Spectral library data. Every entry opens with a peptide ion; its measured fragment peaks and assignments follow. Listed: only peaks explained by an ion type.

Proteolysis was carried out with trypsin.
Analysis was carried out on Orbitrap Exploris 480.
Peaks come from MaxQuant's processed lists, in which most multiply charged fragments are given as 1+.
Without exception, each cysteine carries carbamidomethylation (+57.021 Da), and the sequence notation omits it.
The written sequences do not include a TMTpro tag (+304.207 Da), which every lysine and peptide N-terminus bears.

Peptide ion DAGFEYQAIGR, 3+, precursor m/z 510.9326
120.080 Th / 100 "imm F"
136.075 Th / 94 "imm Y"
158.092 Th / 7 "y1-NH3"
175.118 Th / 11 "y1"
215.114 Th / 12 "y2-NH3"
232.140 Th / 21 "y2"
305.214 Th / 10 "tag ion"
416.261 Th / 24 "y4"
420.241 Th / 12 "b1"
491.276 Th / 21 "b2"
527.293 Th / 11 "y5-NH3"
544.319 Th / 33 "y5"
548.299 Th / 83 "b3"
667.372 Th / 18 "a4"
695.367 Th / 46 "b4"
707.382 Th / 44 "y6"
796.416 Th / 11 "a5"
824.410 Th / 32 "b5"
836.427 Th / 14 "y7"
Confidence: 99%

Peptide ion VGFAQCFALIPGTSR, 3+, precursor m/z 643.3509
120.081 Th / 73 "imm F"
175.119 Th / 10 "y1"
256.129 Th / 9 "internal PGT"
259.140 Th / 12 "y5^2+"
305.214 Th / 6 "tag ion"
379.144 Th / 7 "internal CFA"
404.282 Th / 10 "b1"
461.304 Th / 19 "b2"
500.245 Th / 9 "y5-NH3"
517.272 Th / 100 "y5"
580.378 Th / 10 "a3"
608.372 Th / 66 "b3"
630.356 Th / 23 "y6"
679.408 Th / 82 "b4"
743.440 Th / 31 "y7"
807.469 Th / 42 "b5"
814.478 Th / 38 "y8"
961.546 Th / 24 "y9"
967.498 Th / 39 "b6"
1121.578 Th / 7 "y10"
Confidence: 99%

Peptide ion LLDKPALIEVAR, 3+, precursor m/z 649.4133
175.119 Th / 84 "y1"
305.213 Th / 73 "tag ion"
345.224 Th / 27 "y3"
418.297 Th / 77 "b1"
474.266 Th / 13 "y4"
539.857 Th / 47 "b4^2+"
587.348 Th / 14 "y5"
623.902 Th / 48 "b6^2+"
646.407 Th / 68 "b3"
801.507 Th / 22 "b9^2+"
868.522 Th / 100 "y8"
1300.823 Th / 82 "y9"
1359.885 Th / 55 "b7"
Confidence: 99%

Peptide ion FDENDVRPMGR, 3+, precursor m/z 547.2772
112.087 Th / 7 "imm R-NH3"
120.080 Th / 8 "imm F"
158.092 Th / 3 "y1-NH3"
175.118 Th / 10 "y1"
201.105 Th / 2 "internal PM-CO"
229.100 Th / 2 "internal PM"
230.077 Th / 1 "internal ND"
230.620 Th / 3 "y4^2+"
232.140 Th / 3 "y2"
256.176 Th / 2 "internal VR"
305.214 Th / 5 "tag ion"
308.670 Th / 2 "y5^2+"
443.206 Th / 6 "y4-NH3"
452.282 Th / 4 "b1"
460.232 Th / 43 "y4"
474.146 Th / 2 "internal DEND"
567.308 Th / 10 "b2"
582.279 Th / 1 "b7-NH3^2+"
599.306 Th / 10 "y5-NH3"
696.351 Th / 4 "b3"
698.375 Th / 6 "y6-NH3"
715.401 Th / 100 "y6"
810.391 Th / 2 "b4"
813.401 Th / 4 "y7-NH3"
925.420 Th / 14 "b5"
927.439 Th / 3 "y8-NH3"
944.471 Th / 7 "y8"
1055.502 Th / 4 "y9-H2O"
1056.485 Th / 3 "y9-NH3"
1073.513 Th / 22 "y9"
1171.512 Th / 6 "y10-NH3"
1639.818 Th / 23 "precursor"
Confidence: 99%